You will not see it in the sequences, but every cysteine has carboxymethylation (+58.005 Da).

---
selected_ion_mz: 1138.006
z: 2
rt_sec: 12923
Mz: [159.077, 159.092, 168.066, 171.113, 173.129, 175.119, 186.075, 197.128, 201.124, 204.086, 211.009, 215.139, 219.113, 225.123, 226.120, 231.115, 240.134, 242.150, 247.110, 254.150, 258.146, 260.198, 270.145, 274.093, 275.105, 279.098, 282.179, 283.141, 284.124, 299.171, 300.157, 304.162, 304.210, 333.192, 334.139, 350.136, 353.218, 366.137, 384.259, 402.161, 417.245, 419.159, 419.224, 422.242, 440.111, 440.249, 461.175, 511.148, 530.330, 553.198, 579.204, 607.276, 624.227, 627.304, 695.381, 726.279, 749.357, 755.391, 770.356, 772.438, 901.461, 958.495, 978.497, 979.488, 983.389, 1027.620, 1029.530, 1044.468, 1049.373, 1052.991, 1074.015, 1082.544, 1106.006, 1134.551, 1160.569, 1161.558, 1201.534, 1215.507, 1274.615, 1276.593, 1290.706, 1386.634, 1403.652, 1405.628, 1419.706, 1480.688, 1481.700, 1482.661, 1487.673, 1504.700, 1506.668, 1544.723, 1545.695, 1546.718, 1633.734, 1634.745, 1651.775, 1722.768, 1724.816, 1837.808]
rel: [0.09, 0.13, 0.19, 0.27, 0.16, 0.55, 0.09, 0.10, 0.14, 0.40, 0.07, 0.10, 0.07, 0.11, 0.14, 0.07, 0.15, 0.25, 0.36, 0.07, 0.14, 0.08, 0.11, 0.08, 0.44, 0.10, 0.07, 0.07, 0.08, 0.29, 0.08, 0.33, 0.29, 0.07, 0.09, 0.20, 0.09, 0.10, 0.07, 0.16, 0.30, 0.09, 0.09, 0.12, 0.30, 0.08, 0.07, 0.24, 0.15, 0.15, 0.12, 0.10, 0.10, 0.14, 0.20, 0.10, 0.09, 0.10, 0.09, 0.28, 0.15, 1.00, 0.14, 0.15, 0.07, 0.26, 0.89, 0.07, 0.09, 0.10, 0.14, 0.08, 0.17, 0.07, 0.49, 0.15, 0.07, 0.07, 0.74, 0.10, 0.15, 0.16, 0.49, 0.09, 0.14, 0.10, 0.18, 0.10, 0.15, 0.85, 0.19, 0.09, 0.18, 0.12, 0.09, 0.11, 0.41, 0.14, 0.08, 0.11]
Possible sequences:
1) LCYDAFTENMAGENQLLER (0.99)
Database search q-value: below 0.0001 | Species: Callithrix jacchus | Observed mass: 2273.997 Da | Order not fixed by the main ion series: L1-C2, Y3-D4, N14-Q15
Labelled peaks: 175.119 -> y1, 304.162 -> y2, 417.245 -> y3, 530.330 -> y4, 772.438 -> y6, 901.461 -> y7, 958.495 -> y8, 1029.530 -> y9, 1160.569 -> y10, 1274.615 -> y11, 1403.652 -> y12, 1504.700 -> y13, 1651.775 -> y14, 275.105 -> b2, 553.198 -> b4, 624.227 -> b5, 1386.634 -> y12-17, 1487.673 -> y13-17, 1634.745 -> y14-17, 983.389 -> b8-18, 247.110 -> a2, 219.113 -> internal-AF, 242.150 -> internal-QL, 279.098 -> internal-YD, 334.139 -> internal-DAF, 350.136 -> internal-YDA, 440.111 -> internal-CYD, 511.148 -> internal-CYDA

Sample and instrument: Species listed for the study: Callithrix jacchus and Mus musculus. Sample conditions: health: normal; time: adult; extract: postsynaptic density fraction. Proteins were digested with trypsin. How were the spectra acquired? On Q Exactive HF-X, using HCD.